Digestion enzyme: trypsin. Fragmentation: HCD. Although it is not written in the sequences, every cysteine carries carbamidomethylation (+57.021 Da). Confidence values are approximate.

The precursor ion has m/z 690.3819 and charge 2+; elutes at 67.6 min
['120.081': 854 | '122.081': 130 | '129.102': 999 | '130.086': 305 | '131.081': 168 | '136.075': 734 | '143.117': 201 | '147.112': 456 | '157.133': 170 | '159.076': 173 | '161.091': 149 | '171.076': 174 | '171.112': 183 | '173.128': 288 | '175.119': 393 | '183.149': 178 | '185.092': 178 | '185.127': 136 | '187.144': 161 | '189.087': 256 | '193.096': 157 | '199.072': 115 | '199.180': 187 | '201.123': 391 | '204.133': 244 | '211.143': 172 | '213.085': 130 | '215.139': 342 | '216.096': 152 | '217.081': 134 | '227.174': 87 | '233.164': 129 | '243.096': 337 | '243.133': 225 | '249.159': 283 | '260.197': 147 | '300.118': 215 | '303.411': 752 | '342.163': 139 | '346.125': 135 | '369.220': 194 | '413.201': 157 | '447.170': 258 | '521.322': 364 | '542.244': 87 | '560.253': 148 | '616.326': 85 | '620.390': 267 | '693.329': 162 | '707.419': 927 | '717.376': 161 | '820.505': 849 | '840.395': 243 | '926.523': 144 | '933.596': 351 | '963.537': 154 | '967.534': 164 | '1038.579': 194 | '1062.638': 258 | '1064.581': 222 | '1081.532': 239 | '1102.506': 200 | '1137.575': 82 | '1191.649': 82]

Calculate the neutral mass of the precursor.
1378.749 Da, found by subtracting 1.00728 from the m/z and multiplying the difference by 2.

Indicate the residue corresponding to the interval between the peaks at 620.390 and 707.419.
The difference is 87.029, which corresponds to serine (S), residue mass 87.032.

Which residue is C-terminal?
Lysine, written K.

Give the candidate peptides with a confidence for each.
TSEELLSVAFRK
Reliability: 0.99

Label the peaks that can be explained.
147.112 y1 +K; 521.322 y4 +AFR; 620.390 y5 +V; 707.419 y6 +S; 820.505 y7 +L; 933.596 y8 +L; 1062.638 y9 +E; 189.087 b2 +TS; 447.170 b4 +EE; 560.253 b5 +L; 129.102 y1-H2O; 130.086 y1-NH3; 171.076 b2-H2O; 300.118 b3-H2O; 542.244 b5-H2O; 161.091 a2; 346.125 int. SEE; 120.081 F immonium

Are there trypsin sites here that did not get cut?
The enzyme failed to cut after R11, giving a count of 1.

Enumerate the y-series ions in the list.
y1, y4, y5, y6, y7, y8 and y9.

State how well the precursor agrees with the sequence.
The expected m/z is 690.3801, making the error +2.6 ppm.